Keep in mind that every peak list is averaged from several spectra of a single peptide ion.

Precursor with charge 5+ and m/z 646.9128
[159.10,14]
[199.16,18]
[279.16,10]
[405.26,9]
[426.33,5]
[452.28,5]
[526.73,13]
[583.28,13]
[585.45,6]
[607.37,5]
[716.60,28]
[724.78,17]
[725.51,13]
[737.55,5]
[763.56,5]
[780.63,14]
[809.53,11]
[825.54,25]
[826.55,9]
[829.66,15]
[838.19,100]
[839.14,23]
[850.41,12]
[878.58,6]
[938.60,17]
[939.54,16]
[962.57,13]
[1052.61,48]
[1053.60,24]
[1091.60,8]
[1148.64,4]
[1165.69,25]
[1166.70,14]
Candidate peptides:
* LTSLHGSIENLIYDPEQNDEHIGHLDDR | 0.90
Mods: none; Molecular formula: C138H212N40O50; Order not shown by the fragments: L1-I8, I12-D14, P15-D19, I22-L25, D26-R28
Annotation: y3 405.26; b11++ 583.28; b8 809.53; y7 825.54; y7 M+1 826.55; y14++ 838.19; b9 938.60; y8 962.57; b10 1052.61; b10 M+1 1053.60; y9 1091.60; b11-NH3 1148.64; b11 1165.69; b11 M+1 1166.70

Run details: The specimen is from Zea mays. The fragments were produced by HCD. Expect fragment mass errors of up to 0.5 m/z.